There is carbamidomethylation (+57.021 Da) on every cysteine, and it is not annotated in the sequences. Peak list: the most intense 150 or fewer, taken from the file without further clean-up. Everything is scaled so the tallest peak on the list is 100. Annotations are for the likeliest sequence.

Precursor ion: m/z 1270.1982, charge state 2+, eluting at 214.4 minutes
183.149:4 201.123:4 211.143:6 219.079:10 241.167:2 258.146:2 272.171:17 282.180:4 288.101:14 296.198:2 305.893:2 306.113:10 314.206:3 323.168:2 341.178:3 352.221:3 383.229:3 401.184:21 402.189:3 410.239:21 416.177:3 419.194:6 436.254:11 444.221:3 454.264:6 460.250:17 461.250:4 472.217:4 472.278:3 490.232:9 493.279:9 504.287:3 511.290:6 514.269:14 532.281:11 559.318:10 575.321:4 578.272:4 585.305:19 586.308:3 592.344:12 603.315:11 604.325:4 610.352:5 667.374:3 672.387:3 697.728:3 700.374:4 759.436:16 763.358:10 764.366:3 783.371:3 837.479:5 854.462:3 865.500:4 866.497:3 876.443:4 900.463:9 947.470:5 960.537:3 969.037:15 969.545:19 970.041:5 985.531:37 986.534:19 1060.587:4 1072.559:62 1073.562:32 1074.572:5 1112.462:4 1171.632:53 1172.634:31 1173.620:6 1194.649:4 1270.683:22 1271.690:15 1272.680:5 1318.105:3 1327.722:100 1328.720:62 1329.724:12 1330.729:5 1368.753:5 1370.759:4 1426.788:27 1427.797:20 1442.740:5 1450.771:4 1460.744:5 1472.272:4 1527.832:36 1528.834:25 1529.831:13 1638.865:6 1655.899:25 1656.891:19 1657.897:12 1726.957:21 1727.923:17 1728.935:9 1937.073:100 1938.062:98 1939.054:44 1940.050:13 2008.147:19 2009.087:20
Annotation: 272.171 is y2 +PR, 460.250 is y4 +ST, 559.318 is y5 +V, 759.436 is y7 +SL, 985.531 is y9 +PE, 1072.559 is y10 +S, 1171.632 is y11 +V, 1327.722 is y13 +GV, 1426.788 is y14 +V, 1527.832 is y15 +T, 1655.899 is y16 +Q, 1726.957 is y17 +A, 1937.073 is y19 +PL, 969.037 is y19++, 219.079 is b2 +SM, 306.113 is b3 +S, 419.194 is b4 +L, 532.281 is b5 +L, 603.315 is b6 +A, 700.374 is b7 +P, 1368.753 is b14, 1638.865 is y16-NH3, 960.537 is y19-NH3++, 288.101 is b3-H2O, 401.184 is b4-H2O, 514.269 is b5-H2O, 585.305 is b6-H2O, 1194.649 is b12-H2O, 504.287 is a5, 575.321 is a6, 183.149 is internal PL-CO, 201.123 is internal SL, 211.143 is internal PL, 258.146 is internal TVG, 282.180 is internal LAP, 296.198 is internal SLL-H2O, 314.206 is internal SLL, 383.229 is internal VVSP, 410.239 is internal PLAQ, 511.290 is internal PLAQT, 610.352 is internal PLAQTV, 402.189 is b4-H2O M+1, 461.250 is y4 M+1, 586.308 is b6-H2O M+1, 969.545 is y19++ M+1, 970.041 is y19++ M+2, 986.534 is y9 M+1, 1073.562 is y10 M+1, 1074.572 is y10 M+2, 1172.634 is y11 M+1, 1328.720 is y13 M+1, 1329.724 is y13 M+2, 1330.729 is y13 M+3, 1427.797 is y14 M+1, 1528.834 is y15 M+1, 1529.831 is y15 M+2, 1656.891 is y16 M+1, 1657.897 is y16 M+2, 1938.062 is y19 M+1, 1939.054 is y19 M+2, 1940.050 is y19 M+3
Likeliest peptide: SMSLLAPLAQTVGVVSPESLVSTPR
How sure: 99%
PTMs: none
Theoretical neutral mass: 2538.3727 Da
Precursor mass error: +3.6 ppm
Matched intensity: 81%
Bond coverage: 18 of 24
Protein: Anillin (ANLN, Q9NQW6)
Residues: 606-630
Species: Homo sapiens
Order taken from the database: S1-M2, G13-V14, P17-E18, S19-L20, S22-T23, P24-R25

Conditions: Taxon: Homo sapiens. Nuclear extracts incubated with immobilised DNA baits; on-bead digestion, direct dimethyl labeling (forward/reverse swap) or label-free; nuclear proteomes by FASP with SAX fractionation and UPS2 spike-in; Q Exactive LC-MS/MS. The sample: strain: K562; treatment: none (nuclear proteome); extract: nuclear extract, FASP digest; method: label-free, SAX fractionation; fraction: SAX pH 3. The technique used to fragment the peptides was HCD.